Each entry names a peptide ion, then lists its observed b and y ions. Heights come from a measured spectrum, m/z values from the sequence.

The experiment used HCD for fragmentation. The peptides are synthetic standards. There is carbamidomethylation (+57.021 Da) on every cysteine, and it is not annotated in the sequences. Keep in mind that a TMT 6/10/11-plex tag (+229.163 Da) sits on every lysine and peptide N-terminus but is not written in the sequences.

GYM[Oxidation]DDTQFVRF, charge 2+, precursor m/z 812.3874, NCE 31
[
287.192 : 11.1 (b1)
696.383 : 11.1 (y5)
712.317 : 11.1 (b4)
729.848 : 22.2 (b10²⁺)
797.430 : 100.0 (y6)
827.344 : 33.3 (b5)
912.457 : 44.4 (y7)
1056.451 : 11.1 (b7)
1203.519 : 11.1 (b8)
]

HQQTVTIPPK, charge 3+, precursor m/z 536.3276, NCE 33
[
237.168 : 7.0 (y2²⁺)
285.694 : 57.0 (y3²⁺)
312.177 : 19.0 (b3²⁺)
362.701 : 33.0 (b4²⁺)
367.229 : 10.0 (b1)
376.276 : 47.0 (y1)
412.235 : 13.0 (b5²⁺)
462.759 : 14.0 (b6²⁺)
473.328 : 49.0 (y2)
495.288 : 9.0 (b2)
570.381 : 100.0 (y3)
623.346 : 11.0 (b3)
683.465 : 5.0 (y4)
724.394 : 6.0 (b4)
784.513 : 5.0 (y5)
823.462 : 6.0 (b5)
924.510 : 11.0 (b6)
1037.594 : 5.0 (b7)
]

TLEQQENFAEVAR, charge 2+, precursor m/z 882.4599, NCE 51
[
175.119 : 86.0 (y1)
246.156 : 16.0 (y2)
331.218 : 100.0 (b1)
345.224 : 19.0 (y3)
444.302 : 64.0 (b2)
474.267 : 3.0 (y4)
573.345 : 87.0 (b3)
692.373 : 3.0 (y6)
701.403 : 40.0 (b4)
806.416 : 3.0 (y7)
829.462 : 14.0 (b5)
935.458 : 1.0 (y8)
958.504 : 8.0 (b6)
1072.547 : 5.0 (b7)
]

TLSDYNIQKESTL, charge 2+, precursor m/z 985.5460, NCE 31
[
331.218 : 41.9 (b1)
444.302 : 32.6 (b2)
531.334 : 14.0 (b3)
646.361 : 100.0 (b4)
761.438 : 48.8 (b9²⁺)
806.482 : 32.6 (y5)
809.424 : 18.6 (b5)
825.959 : 69.8 (b10²⁺)
869.475 : 51.2 (b11²⁺)
919.999 : 41.9 (b12²⁺)
923.467 : 39.5 (b6)
934.541 : 32.6 (y6)
1036.551 : 25.6 (b7)
1047.625 : 16.3 (y7)
1161.668 : 16.3 (y8)
1164.610 : 14.0 (b8)
1324.731 : 44.2 (y9)
1439.758 : 7.0 (y10)
1526.790 : 16.3 (y11)
]

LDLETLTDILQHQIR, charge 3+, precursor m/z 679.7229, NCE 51
[
175.119 : 17.0 (y1)
277.164 : 2.0 (y4²⁺)
288.203 : 6.0 (y2)
343.254 : 14.0 (b1)
416.262 : 8.0 (y3)
458.281 : 100.0 (b2)
553.320 : 11.0 (y4)
571.365 : 32.0 (b3)
681.379 : 7.0 (y5)
700.408 : 45.0 (b4)
794.463 : 7.0 (y6)
801.456 : 14.0 (b5)
907.547 : 3.0 (y7)
914.540 : 2.0 (b6)
1022.574 : 2.0 (y8)
1130.614 : 4.0 (b8)
]

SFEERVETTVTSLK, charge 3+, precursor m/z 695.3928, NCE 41
[
317.202 : 22.0 (b1)
376.276 : 100.0 (y1)
439.732 : 34.0 (b5²⁺)
464.271 : 26.0 (b2)
489.266 : 4.0 (b6²⁺)
489.360 : 38.0 (y2)
553.788 : 33.0 (b7²⁺)
576.392 : 68.0 (y3)
593.313 : 77.0 (b3)
604.311 : 9.0 (b8²⁺)
654.835 : 24.0 (b9²⁺)
677.440 : 93.0 (y4)
681.911 : 18.0 (y10²⁺)
704.370 : 21.0 (b10²⁺)
722.356 : 30.0 (b4)
746.433 : 51.0 (y11²⁺)
754.893 : 30.0 (b11²⁺)
798.409 : 18.0 (b12²⁺)
854.951 : 4.0 (b13²⁺)
877.556 : 21.0 (y6)
884.488 : 11.0 (y13²⁺)
978.603 : 22.0 (y7)
1106.568 : 4.0 (b7)
1107.646 : 13.0 (y8)
1206.714 : 13.0 (y9)
1308.663 : 4.0 (b9)
1508.779 : 4.0 (b11)
1595.811 : 3.0 (b12)
]

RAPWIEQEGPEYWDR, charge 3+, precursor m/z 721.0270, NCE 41
[
175.119 : 100.0 (y1)
193.639 : 16.0 (b1²⁺)
229.158 : 4.0 (b2²⁺)
277.684 : 11.0 (b3²⁺)
290.146 : 12.0 (y2)
370.724 : 43.0 (b4²⁺)
386.271 : 27.0 (b1)
427.266 : 18.0 (b5²⁺)
433.196 : 3.0 (y6²⁺)
457.308 : 10.0 (b2)
476.225 : 17.0 (y3)
491.787 : 42.0 (b6²⁺)
554.361 : 4.0 (b3)
555.817 : 22.0 (b7²⁺)
620.338 : 13.0 (b8²⁺)
639.289 : 37.0 (y4)
648.849 : 15.0 (b9²⁺)
697.375 : 2.0 (b10²⁺)
740.440 : 22.0 (b4)
761.896 : 7.0 (b11²⁺)
768.331 : 11.0 (y5)
853.525 : 6.0 (b5)
865.384 : 12.0 (y6)
922.405 : 32.0 (y7)
982.567 : 10.0 (b6)
993.981 : 1.0 (b14²⁺)
1051.448 : 10.0 (y8)
1110.626 : 2.0 (b7)
1179.506 : 6.0 (y9)
1239.668 : 2.0 (b8)
1296.690 : 2.0 (b9)
1308.549 : 4.0 (y10)
]

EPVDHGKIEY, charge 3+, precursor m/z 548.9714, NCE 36
[
182.081 : 2.0 (y1)
359.213 : 33.0 (b1)
404.214 : 27.0 (b5²⁺)
432.724 : 28.0 (b6²⁺)
456.266 : 14.0 (b2)
488.277 : 14.0 (y6²⁺)
545.790 : 2.0 (y7²⁺)
555.334 : 16.0 (b3)
611.353 : 9.0 (b7²⁺)
643.851 : 8.0 (y9²⁺)
667.895 : 1.0 (b8²⁺)
670.361 : 100.0 (b4)
732.417 : 1.0 (b9²⁺)
781.466 : 7.0 (y4)
807.420 : 2.0 (b5)
838.487 : 35.0 (y5)
864.441 : 1.0 (b6)
975.546 : 4.0 (y6)
1090.573 : 2.0 (y7)
]

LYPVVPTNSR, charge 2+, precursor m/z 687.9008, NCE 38
[
175.119 : 17.0 (y1)
262.151 : 6.0 (y2)
343.254 : 100.0 (b1)
376.194 : 3.0 (y3)
477.242 : 1.0 (y4)
506.318 : 64.0 (b2)
574.294 : 28.0 (y5)
603.370 : 5.0 (b3)
673.363 : 10.0 (y6)
702.439 : 31.0 (b4)
772.431 : 6.0 (y7)
801.507 : 26.0 (b5)
869.484 : 75.0 (y8)
999.608 : 1.0 (b7)
1032.547 : 36.0 (y9)
]